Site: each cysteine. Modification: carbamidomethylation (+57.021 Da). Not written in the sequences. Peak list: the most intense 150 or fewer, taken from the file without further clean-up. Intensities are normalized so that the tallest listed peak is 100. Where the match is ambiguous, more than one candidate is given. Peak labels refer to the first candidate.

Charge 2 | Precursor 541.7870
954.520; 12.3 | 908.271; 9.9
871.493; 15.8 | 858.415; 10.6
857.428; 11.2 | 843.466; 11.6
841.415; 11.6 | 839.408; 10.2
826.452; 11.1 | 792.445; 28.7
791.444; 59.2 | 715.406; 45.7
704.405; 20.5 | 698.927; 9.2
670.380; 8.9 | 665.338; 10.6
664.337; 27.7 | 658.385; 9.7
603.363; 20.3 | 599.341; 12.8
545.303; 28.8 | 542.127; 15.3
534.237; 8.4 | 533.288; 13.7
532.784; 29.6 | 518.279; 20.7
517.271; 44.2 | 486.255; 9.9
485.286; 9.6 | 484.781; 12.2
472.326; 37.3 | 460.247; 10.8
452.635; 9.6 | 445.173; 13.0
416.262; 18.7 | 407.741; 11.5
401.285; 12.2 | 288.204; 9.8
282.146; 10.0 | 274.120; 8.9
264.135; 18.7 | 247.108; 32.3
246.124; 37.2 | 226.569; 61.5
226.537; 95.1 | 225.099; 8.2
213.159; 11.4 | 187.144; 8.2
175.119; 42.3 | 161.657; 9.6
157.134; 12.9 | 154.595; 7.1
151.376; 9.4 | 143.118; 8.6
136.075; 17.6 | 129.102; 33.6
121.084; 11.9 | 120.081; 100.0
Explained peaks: 175.12 (y1) | 288.20 (y2) | 401.29 (y3) | 472.33 (y4) | 603.36 (y5) | 704.41 (y6) | 791.44 (y7) | 954.52 (y8) | 274.12 (b2-H2O) | 264.14 (a2) | 532.78 (precursor-H2O 2+) | 136.08 (immonium Y) | 533.29 (precursor-H2O 2+ iso1) | 792.45 (y7 iso1)
Rank 1: QYSTMALIR (99%)
Molecular formula: C47H79N13O14S
Bonds covered: 8 of 8
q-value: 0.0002
From protein: Probable beta-glucosidase G (FOMPIDRAFT_98148, S8DUK8)
Location: 388-396
Observed mass: 1081.559 Da
Order not fixed by the main ion series: none
Likely co-fragmented peptide: LKEEVIAQGIELQR, charge 3, m/z 542.65; its peaks: 416.26 (y3) | 545.30 (y4) | 599.34 (b5) | 658.39 (y5) | 715.41 (y6) | 843.47 (y7)

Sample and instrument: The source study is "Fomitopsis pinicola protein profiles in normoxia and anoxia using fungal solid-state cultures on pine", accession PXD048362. Origin (species): Fomitopsis pinicola. Digestion of the proteins employed trypsin. Spectra were acquired on Orbitrap Exploris 480.